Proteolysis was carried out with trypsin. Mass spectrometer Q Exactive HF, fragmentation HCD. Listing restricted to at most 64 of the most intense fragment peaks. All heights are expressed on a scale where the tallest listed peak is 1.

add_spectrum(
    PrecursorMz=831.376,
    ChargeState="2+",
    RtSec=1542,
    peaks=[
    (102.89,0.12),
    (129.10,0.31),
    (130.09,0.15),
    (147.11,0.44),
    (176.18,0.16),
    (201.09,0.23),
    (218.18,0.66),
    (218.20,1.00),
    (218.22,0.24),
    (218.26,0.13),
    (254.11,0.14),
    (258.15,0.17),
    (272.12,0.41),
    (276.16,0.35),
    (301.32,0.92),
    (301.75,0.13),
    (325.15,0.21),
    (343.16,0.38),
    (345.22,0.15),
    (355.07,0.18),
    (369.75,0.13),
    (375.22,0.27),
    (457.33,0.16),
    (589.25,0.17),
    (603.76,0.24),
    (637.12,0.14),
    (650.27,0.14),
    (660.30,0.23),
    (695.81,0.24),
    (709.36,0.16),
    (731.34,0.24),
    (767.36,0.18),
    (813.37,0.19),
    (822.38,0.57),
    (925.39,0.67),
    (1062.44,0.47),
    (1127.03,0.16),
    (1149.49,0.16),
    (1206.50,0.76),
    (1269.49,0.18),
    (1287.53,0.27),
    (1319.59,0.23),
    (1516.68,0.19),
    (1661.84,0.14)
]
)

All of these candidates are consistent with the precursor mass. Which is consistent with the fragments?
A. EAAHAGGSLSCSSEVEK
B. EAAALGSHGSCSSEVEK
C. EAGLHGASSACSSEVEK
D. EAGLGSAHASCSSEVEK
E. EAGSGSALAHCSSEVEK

B, sequence EAAALGSHGSCSSEVEK. The b and y ion matches total 8 for A, 16 for B, 6 for C, 6 for D and 6 for E.

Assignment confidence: very high, 99%
Assignments: 147.11 y1, 276.16 y2, 375.22 y3, 925.39 y9, 1062.44 y10, 1149.49 y11, 1206.50 y12, 603.76 y12++, 1319.59 y13, 660.30 y13++, 695.81 y14++, 731.34 y15++, 201.09 b2, 272.12 b3, 343.16 b4, 1287.53 b14, 129.10 y1-H2O, 130.09 y1-NH3, 258.15 y2-H2O, 254.11 b3-H2O, 325.15 b4-H2O, 822.38 precursor-H2O++